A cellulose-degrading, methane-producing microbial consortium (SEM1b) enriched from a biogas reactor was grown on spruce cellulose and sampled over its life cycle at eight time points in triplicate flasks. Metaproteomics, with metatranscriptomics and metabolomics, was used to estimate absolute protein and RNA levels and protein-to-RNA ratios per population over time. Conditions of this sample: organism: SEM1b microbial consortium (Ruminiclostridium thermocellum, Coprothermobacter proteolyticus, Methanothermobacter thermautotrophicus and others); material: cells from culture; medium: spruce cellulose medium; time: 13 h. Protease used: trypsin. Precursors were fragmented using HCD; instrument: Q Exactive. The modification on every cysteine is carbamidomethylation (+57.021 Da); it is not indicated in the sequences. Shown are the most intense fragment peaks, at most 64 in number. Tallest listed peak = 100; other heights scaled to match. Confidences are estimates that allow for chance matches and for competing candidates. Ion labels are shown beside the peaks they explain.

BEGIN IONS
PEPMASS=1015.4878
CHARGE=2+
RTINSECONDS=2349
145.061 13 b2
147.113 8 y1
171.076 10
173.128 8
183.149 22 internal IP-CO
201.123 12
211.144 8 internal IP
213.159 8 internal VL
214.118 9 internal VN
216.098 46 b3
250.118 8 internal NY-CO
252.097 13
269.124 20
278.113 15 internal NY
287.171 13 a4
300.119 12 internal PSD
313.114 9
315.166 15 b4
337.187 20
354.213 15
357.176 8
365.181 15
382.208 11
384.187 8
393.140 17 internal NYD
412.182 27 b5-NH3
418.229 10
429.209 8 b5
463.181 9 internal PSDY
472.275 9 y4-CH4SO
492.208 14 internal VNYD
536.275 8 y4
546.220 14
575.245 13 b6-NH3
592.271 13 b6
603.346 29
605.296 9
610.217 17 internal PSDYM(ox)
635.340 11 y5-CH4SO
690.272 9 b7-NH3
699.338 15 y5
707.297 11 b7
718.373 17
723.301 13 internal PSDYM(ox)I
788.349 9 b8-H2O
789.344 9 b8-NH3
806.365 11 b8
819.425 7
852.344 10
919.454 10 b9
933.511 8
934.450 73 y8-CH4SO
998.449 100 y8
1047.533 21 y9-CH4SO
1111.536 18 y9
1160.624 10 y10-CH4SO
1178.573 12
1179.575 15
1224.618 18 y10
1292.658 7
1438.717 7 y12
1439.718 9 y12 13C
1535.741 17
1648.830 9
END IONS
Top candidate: SGAVNYDVLIPSDYM(ox)IEK
How sure: good, 90%
Modifications: oxidation on M15
Theoretical neutral mass: 2028.9714 Da
Error: -5.1 ppm
Share of listed intensity explained: 68%
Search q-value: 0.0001
From protein: Extracellular solute-binding protein family 1 (Cthe_0747, A3DDF3)
Residues whose order the peaks leave open: S1-G2, P11-D13, M15-E17